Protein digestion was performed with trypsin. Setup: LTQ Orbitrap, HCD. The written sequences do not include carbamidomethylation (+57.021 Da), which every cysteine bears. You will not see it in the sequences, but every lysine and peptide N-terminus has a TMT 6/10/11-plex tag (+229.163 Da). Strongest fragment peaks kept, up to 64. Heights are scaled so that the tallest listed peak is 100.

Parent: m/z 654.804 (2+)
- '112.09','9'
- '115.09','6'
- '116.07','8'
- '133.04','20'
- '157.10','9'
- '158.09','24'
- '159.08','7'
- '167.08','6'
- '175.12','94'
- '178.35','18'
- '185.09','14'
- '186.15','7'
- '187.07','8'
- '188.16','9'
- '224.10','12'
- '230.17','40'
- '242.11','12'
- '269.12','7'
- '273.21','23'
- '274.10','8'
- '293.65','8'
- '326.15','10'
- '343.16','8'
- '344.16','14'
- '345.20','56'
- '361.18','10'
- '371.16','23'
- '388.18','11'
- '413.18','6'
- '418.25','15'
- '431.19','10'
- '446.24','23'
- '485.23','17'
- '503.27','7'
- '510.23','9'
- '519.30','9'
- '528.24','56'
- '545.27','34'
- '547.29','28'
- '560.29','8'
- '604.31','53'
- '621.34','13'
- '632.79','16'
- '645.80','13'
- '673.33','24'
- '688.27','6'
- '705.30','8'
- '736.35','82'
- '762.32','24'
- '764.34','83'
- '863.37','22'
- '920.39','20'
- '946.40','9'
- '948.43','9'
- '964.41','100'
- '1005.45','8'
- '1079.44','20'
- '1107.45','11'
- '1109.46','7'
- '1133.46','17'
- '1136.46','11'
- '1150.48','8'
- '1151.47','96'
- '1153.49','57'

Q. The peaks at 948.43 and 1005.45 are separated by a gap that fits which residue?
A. Gap 57.02: glycine (G), residue mass 57.02.

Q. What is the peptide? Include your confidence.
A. DTTGCPSGER
Est. probability: 99%
Also possible: none

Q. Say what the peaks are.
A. 175.12 is y1; 361.18 is y3; 545.27 is y5; 705.30 is y6; 762.32 is y7; 863.37 is y8; 964.41 is y9; 345.20 is b1; 446.24 is b2; 547.29 is b3; 604.31 is b4; 764.34 is b5; 948.43 is b7; 1005.45 is b8; 158.09 is y1-NH3; 344.16 is y3-NH3; 431.19 is y4-NH3; 528.24 is y5-NH3; 688.27 is y6-NH3; 946.40 is y9-H2O; 418.25 is a2; 519.30 is a3; 736.35 is a5; 645.80 is precursor-H2O^2; 157.10 is PS-CO internal; 159.08 is TG internal; 167.08 is PS-H2O internal; 185.09 is PS internal; 187.07 is GE internal; 224.10 is PSG-H2O internal; 242.11 is PSG internal; 274.10 is SGE internal; 371.16 is PSGE internal; 112.09 is immonium R-NH3; 133.04 is immonium C(cam); 230.17 is whole tag

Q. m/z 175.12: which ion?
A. That peak, m/z 175.12, is y1: the last residue (R), charge 1+.

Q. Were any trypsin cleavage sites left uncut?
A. No site was missed.

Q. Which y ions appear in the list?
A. y1, y3, y5, y6, y7, y8 and y9.